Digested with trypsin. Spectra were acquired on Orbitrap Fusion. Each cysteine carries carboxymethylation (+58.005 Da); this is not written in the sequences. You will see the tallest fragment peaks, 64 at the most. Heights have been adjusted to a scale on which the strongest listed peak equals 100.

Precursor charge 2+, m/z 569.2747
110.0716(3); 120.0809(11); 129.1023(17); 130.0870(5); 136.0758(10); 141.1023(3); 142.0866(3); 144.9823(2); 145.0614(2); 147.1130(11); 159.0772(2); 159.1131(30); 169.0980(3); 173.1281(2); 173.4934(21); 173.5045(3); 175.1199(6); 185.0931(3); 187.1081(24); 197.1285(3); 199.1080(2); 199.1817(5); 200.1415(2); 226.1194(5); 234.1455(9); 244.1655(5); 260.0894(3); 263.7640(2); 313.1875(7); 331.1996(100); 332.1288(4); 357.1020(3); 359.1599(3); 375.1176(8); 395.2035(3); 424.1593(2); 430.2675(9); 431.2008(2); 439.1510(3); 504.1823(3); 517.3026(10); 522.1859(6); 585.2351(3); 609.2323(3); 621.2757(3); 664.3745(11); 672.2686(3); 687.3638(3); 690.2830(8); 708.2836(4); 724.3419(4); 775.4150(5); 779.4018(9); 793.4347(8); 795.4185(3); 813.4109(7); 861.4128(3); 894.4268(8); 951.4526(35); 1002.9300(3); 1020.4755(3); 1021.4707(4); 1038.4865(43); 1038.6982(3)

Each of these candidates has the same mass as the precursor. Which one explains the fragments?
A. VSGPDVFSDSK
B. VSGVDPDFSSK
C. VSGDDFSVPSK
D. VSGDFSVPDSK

The peptide is VSGDDFSVPSK (C). Matched ions (b and y): 6 for A, 6 for B, 13 for C and 8 for D.

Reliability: high
Annotated peaks: 120.0809 [F immonium], 129.1023 [y1-H2O], 130.0870 [y1-NH3], 145.0614 [internal SG], 147.1130 [y1], 159.1131 [a2], 169.0980 [b2-H2O], 185.0931 [internal PS], 187.1081 [b2], 197.1285 [internal VP], 226.1194 [b3-H2O], 234.1455 [y2], 260.0894 [internal SGD], 313.1875 [y3-H2O], 331.1996 [y3], 359.1599 [b4], 375.1176 [internal SGDD], 430.2675 [y4], 517.3026 [y5], 664.3745 [y6], 690.2830 [b7-H2O], 708.2836 [b7], 779.4018 [y7], 894.4268 [y8], 951.4526 [y9], 1020.4755 [y10-H2O], 1021.4707 [y10-NH3], 1038.4865 [y10]